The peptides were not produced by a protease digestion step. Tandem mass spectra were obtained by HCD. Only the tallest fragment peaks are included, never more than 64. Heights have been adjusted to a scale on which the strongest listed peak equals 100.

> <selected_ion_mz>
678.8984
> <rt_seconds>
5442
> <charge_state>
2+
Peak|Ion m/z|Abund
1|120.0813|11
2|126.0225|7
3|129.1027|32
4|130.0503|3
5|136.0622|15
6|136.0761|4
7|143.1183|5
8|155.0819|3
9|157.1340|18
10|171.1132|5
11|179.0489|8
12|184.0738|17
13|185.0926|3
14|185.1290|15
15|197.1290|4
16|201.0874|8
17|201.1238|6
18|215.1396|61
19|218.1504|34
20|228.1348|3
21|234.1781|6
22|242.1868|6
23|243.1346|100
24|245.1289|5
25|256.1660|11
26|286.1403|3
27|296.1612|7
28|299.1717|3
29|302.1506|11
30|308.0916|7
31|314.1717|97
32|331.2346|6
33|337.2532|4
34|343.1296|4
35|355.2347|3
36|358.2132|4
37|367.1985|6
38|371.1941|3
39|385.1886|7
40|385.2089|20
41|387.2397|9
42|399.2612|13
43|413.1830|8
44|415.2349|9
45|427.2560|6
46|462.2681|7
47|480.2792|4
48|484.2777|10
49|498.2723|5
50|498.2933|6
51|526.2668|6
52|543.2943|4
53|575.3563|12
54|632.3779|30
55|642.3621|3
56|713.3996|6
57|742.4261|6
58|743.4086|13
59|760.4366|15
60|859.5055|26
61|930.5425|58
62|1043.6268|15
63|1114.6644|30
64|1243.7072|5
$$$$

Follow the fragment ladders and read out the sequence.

The precursor sits at m/z 678.8984 with charge 2+, so the neutral mass is 1355.782 Da.

Beginning at water plus a proton (19.018), read the y ions from the C-terminus:
y2 218.1504: +199.1326 = a gap consistent with A + K
y3 331.2346: +113.0842 = L/I
y5 575.3563: +244.1217 = a gap consistent with F + P, or L/I + M
y6 632.3779: +57.0216 = G
y7 760.4366: +128.0587 = Q
y8 859.5055: +99.0689 = V
y9 930.5425: +71.0370 = A
y10 1043.6268: +113.0843 = L/I
y11 1114.6644: +71.0376 = A
y12 1243.7072: +129.0428 = E
MH+ - last y ion: 113.08 = L/I

b series, read from the N-terminus, beginning at a proton (1.007):
b2 243.1346: +242.1273 = a gap consistent with E + L/I, or K + N
b3 314.1717: +71.0371 = A
b4 427.2560: +113.0843 = L/I
b5 498.2933: +71.0373 = A

That gives LEALAVQG<gap 244.1217>L<gap 199.1326>; these steps do not settle the rest. Each L may be isoleucine.

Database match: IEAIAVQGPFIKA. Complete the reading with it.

Gap 244.1217 -> PF (244.121)
Gap 199.1326 -> KA (199.132)
Peptide mass: 1355.781 Da (calculated).

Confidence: 99%
Peak annotations:
120.0813	Imm-F
143.1183	int. AV-CO
155.0819	int. GP
157.1340	int. AI-CO
171.1132	int. AV
185.1290	int. AI
201.0874	int. EA
201.1238	y2-NH3
215.1396	a2
218.1504	y2
228.1348	int. VQ
242.1868	int. IK
243.1346	b2
245.1289	int. PF
256.1660	int. AIA
296.1612	b3-H2O
299.1717	int. AVQ
302.1506	int. GPF
314.1717	b3
331.2346	y3
355.2347	int. AIAV
358.2132	int. PFI
385.2089	int. EAIA
399.2612	a4
415.2349	int. GPFI
427.2560	b4
480.2792	b5-H2O
498.2933	b5
575.3563	y5
632.3779	y6
743.4086	y7-NH3
760.4366	y7
859.5055	y8
930.5425	y9
1043.6268	y10
1114.6644	y11
1243.7072	y12